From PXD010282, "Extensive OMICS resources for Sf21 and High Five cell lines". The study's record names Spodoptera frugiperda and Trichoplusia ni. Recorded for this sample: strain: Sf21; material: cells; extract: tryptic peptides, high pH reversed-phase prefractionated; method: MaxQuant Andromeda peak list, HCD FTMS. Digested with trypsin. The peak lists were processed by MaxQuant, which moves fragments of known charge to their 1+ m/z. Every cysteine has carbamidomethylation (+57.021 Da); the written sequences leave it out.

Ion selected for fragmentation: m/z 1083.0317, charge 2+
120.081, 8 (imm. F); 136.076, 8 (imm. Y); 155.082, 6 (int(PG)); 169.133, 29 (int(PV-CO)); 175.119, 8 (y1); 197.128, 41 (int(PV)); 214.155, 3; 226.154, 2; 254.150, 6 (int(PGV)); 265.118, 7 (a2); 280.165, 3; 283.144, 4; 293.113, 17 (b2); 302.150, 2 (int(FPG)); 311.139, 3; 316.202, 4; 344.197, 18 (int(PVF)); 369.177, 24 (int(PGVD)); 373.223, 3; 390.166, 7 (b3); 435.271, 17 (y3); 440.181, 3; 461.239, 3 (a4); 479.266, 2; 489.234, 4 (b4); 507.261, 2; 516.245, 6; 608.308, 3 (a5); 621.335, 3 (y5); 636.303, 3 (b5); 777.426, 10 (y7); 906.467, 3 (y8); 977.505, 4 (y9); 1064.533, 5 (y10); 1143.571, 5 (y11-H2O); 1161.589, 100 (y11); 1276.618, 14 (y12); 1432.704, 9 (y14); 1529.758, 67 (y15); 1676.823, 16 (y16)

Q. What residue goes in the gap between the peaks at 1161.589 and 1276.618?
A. A residue mass of 115.027, that of aspartate (D), matches the observed gap of 115.029.

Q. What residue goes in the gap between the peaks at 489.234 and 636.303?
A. They sit 147.069 apart, and that matches phenylalanine (F) (residue mass 147.068).

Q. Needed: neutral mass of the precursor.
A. That works out to 2164.049 Da: (m/z − 1.00728) × 2.

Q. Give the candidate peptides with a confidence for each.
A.
1. YEPVFPGVDPSAEGVADFLR	99%

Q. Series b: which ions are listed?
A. b2, b3, b4 and b5.

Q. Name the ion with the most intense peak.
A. m/z 1161.589 represents y11, namely the last 11 residues (PSAEGVADFLR), charge 1+.

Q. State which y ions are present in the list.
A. y1, y3, y5, y7, y8, y9, y10, y11, y12, y14, y15 and y16.